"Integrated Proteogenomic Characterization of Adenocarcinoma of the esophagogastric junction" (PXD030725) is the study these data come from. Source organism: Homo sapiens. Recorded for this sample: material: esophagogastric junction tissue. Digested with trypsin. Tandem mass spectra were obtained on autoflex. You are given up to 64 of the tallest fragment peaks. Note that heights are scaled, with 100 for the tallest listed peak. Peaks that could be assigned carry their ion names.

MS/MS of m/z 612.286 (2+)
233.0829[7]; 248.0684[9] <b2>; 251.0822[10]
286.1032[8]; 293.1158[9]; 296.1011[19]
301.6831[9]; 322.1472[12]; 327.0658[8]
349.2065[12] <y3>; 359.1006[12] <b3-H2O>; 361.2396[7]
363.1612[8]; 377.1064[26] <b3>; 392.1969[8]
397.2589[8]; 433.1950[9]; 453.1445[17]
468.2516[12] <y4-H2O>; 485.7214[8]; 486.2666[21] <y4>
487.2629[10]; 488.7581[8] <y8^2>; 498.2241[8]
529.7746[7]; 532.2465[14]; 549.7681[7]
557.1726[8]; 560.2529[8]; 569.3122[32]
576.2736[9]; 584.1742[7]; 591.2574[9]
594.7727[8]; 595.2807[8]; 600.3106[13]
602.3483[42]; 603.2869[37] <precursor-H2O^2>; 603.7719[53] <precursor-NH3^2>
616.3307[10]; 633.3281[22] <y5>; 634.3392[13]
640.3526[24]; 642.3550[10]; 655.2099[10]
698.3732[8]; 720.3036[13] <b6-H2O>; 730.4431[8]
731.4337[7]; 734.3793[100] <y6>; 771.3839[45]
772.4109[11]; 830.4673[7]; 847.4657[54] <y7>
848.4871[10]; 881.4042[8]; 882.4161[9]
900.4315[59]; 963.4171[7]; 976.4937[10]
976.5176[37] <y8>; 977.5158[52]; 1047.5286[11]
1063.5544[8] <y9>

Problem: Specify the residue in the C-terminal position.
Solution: K (lysine).

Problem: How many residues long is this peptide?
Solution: The peptide is 10 residues long.

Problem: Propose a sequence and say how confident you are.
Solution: C[+57.0215]SEITFHTTK, firm, 99%

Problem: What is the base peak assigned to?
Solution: It is y6 at m/z 734.3793: the last 6 residues (TFHTTK), charge 1+.

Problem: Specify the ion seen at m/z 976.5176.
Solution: The peak at m/z 976.5176 is the ion y8, which here means the last 8 residues (EITFHTTK), charge 1+.

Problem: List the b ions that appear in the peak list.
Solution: b2 and b3.